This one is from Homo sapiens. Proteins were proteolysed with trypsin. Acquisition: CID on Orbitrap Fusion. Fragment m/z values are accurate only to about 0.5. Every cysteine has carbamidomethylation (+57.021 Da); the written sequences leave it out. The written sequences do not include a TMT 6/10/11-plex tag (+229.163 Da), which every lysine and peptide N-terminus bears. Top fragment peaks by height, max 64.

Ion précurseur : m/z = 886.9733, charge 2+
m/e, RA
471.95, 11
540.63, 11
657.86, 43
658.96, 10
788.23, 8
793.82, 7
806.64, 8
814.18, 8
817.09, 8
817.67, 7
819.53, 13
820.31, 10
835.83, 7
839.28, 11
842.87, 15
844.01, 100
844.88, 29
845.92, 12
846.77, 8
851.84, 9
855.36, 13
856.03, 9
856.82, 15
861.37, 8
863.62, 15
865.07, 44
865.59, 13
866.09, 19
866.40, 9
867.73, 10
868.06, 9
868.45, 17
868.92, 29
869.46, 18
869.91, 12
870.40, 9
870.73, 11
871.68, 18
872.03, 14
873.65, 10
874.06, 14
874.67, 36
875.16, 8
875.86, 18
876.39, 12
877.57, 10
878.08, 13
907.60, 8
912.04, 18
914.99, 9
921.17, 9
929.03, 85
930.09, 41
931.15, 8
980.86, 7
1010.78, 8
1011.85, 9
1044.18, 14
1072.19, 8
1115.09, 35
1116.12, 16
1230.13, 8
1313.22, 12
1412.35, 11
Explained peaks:
- y7, 929.03
- y8, 1044.18
- y9, 1115.09
- y10, 1230.13
- b2, 471.95
- b4, 657.86
- b6, 844.01
- b10, 1313.22
- y12-H2O, 1412.35
- b4 iso1, 658.96
- b6 iso1, 844.88
- y7 iso1, 930.09
- y9 iso1, 1116.12
Suggested sequence: LEADAN[+0.9840]QVLEWVR
Confidence in the match: probable
Other contenders: n/a
Chemical formula: C76[13C]4H126N19[15N]O25 | Protein: Carbohydrate sulfotransferase 14 (CHST14, Q8NCH0) | Residues: 302-314 | Protein's organism: Homo sapiens | Order not shown by the fragments: L1-E2, Q7-E10, W11-R13